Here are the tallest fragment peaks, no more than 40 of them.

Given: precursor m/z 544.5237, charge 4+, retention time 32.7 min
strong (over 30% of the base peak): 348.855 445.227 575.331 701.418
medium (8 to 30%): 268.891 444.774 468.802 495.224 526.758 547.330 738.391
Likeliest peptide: RVVGYYNSAEDGYPDTLKK
Estimated probability: 0.60
Observed mass: 2174.066 Da
Peaks accounted for: {"575.331": "b5", "701.418": "y6", "738.391": "b6"}

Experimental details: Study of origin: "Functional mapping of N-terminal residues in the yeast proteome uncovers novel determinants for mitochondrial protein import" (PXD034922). The material is from Saccharomyces cerevisiae. IgG affinity purification of protein A-tagged NAT subunits with ribosomes; overnight trypsin digestion; nanoLC C18 50 cm column, 98 min gradient; Q Exactive Plus, positive mode, Top20 data-dependent HCD. Recorded for this sample: strain: BY4741; material: cells; genotype: NAT3-protein A tagged; treatment: bait Nat3p (NatB); extract: IgG affinity purification of translating ribosomes (sel-TRAP). Digestion enzyme: trypsin. Note that fragmentation was by HCD.